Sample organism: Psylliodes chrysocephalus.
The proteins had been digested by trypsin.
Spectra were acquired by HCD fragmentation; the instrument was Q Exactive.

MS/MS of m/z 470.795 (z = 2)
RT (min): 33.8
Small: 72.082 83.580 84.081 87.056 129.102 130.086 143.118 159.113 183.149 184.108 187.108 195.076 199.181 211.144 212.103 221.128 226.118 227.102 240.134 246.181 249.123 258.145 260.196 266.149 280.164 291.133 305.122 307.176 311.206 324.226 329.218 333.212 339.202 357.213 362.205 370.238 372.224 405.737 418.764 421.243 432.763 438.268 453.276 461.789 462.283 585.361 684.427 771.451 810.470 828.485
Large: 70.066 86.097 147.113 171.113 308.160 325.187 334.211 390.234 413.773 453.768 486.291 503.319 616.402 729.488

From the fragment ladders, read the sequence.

The precursor's neutral mass is 939.575 Da, given m/z 470.795 and charge 2+.

y ladder (C-terminus first), start = water + proton (19.018):
y1 147.113: +128.095 = K
y2 246.181: +99.068 = V
y3 333.212: +87.031 = S
y4 390.234: +57.022 = G
y5 503.319: +113.085 = L/I
y6 616.402: +113.083 = L/I
y7 729.488: +113.086 = L/I
What remains between the final y ion and the whole peptide (MH+)? 211.09 = possibly N + P

Stepping through the b ions from the N-terminus, beginning from a proton (1.007):
b2 212.103: +211.096 = possibly N + P
b3 325.187: +113.084 = L/I
b4 438.268: +113.081 = L/I

Reading, N- to C-terminus: (211.096 Da)LLLGSVK (unresolved stretches are given as masses). I and L are not distinguished.

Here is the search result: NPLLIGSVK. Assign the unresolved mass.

- NP: calculated 211.096, observed 211.096
Peptide mass: 939.575 Da (calculated).

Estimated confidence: near certain
Ions assigned: {"imm(L/I)": 86.10, "y6": 616.40, "y5": 503.32, "y4": 390.23, "y8^2": 413.77, "y5-17": 486.29, "imm(P)": 70.07, "y1": 147.11, "internal IG": 171.11, "b3-17": 308.16, "b3": 325.19, "y7": 729.49, "internal PL-28": 183.15, "y1-18": 129.10, "a2": 184.11, "internal IG-28": 143.12, "b2": 212.10, "internal PL": 211.14, "imm(V)": 72.08, "y1-17": 130.09, "b2-17": 195.08, "internal IGS": 258.15, "y4-17^2": 187.11, "a1": 87.06, "b3-18": 307.18, "internal IGS-18": 240.13, "y3": 333.21, "b4": 438.27, "precursor-17^2": 462.28, "precursor-18^2": 461.79, "y2": 246.18, "imm(K-17)": 84.08, "internal PLL": 324.23, "internal IGSV": 357.21, "b4-17": 421.24, "y4-18": 372.22}